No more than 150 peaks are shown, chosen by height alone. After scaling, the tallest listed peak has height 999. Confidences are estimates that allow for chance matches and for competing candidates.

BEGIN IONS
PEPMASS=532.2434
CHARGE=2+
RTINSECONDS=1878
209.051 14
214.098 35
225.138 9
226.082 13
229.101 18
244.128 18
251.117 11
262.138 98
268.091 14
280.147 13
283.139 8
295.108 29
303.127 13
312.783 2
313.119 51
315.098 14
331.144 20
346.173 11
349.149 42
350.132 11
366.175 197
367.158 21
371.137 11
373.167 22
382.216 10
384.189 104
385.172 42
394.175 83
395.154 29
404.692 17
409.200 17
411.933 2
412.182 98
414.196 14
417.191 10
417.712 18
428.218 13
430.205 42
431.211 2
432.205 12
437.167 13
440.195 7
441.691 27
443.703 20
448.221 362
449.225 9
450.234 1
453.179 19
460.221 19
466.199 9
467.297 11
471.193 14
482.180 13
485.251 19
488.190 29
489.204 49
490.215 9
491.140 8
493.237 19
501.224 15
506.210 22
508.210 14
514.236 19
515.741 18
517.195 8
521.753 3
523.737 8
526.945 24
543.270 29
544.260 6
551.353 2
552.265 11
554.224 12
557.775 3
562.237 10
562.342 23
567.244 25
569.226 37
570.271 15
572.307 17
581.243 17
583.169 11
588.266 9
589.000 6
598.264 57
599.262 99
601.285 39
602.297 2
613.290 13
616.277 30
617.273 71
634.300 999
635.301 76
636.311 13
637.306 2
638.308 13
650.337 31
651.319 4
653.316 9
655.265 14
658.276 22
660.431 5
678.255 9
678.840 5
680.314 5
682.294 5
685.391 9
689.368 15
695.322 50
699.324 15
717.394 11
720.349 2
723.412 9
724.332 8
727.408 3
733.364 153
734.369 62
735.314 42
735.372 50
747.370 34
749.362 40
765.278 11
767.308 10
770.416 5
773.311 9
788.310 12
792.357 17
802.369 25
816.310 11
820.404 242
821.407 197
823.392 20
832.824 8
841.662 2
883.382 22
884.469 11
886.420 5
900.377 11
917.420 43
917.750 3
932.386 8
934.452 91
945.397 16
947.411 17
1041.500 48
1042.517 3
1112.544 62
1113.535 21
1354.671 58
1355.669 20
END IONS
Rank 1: ENSVWWDK, 0.99
Calculated monoisotopic mass: 1062.4771 Da
Error: -4.5 ppm
Bond coverage: 6 of 7
Precursor neutral mass: 1062.472 Da
Order taken from the database: D7-K8
Matched peaks: 262.14: y2, 448.22: y3, 634.30: y4, 733.36: y5, 820.40: y6, 934.45: y7, 616.28: b5, 802.37: b6, 244.13: y2-18, 430.21: y3-18, 617.27: y4-17, 917.42: y7-17, 226.08: b2-18, 313.12: b3-18, 412.18: b4-18, 598.26: b5-18, 303.13: a3, 523.74: prec-17(2+), 373.17: int WW, 431.21: y3-18 13C, 449.23: y3 13C, 635.30: y4 13C, 734.37: y5 13C, 735.37: y5 13C2, 821.41: y6 13C

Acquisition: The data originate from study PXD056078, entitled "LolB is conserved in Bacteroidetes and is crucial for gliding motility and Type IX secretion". Sample origin: Flavobacterium johnsoniae. Protease used: trypsin. The data come from timsTOF Pro.